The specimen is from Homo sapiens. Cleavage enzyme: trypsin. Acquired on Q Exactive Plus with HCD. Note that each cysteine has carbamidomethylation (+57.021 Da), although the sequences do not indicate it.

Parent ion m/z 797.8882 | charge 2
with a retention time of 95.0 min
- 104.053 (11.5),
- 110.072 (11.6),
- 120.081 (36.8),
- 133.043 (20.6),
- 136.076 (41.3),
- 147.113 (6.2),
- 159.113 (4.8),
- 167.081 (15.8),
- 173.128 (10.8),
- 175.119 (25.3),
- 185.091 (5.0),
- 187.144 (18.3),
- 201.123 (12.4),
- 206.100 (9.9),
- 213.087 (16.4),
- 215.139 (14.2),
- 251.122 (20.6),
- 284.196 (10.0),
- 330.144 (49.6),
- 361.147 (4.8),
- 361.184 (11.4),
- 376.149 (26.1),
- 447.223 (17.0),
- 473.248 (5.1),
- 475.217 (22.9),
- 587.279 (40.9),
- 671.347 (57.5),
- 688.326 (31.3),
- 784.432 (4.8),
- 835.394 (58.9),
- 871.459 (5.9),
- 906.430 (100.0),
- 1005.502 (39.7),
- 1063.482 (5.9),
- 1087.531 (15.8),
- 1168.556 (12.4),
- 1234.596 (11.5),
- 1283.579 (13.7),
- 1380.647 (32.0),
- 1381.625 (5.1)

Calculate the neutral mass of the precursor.
That works out to 1593.762 Da: (m/z − 1.00728) × 2.

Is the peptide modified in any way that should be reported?
Yes, this peptide carries formylation on S4.

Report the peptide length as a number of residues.
Residue count: 14.

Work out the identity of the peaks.
| m/z | ion |
|---|---|
| 906.430 | y8 |
| 835.394 | y7 |
| 671.347 | b6-H2O |
| 136.076 | immonium Y |
| 587.279 | y5 |
| 1005.502 | y9 |
| 120.081 | immonium F |
| 1380.647 | y12 |
| 688.326 | y6 |
| 376.149 | int. PS(fo)Y |
| 175.119 | y1 |
| 475.217 | int. PS(fo)YV |
| 187.144 | a2 |
| 213.087 | int. PS(fo) |
| 215.139 | b2 |
| 1283.579 | y11 |
| 1168.556 | y10 |
| 1234.596 | b11 |
| 361.184 | y3 |
| 284.196 | a3 |
| 185.091 | int. PS(fo)-CO |

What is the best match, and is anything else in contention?
ITPS(fo)YVAFTPEGER (highly likely)

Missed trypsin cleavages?
No missed sites.

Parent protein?
Endoplasmic reticulum chaperone BiP (HSPA5, P11021), residues 61 to 74.

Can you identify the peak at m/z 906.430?
The peak at m/z 906.430 is y8: the last 8 residues (AFTPEGER), charge 1+.

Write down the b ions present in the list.
b2 and b11.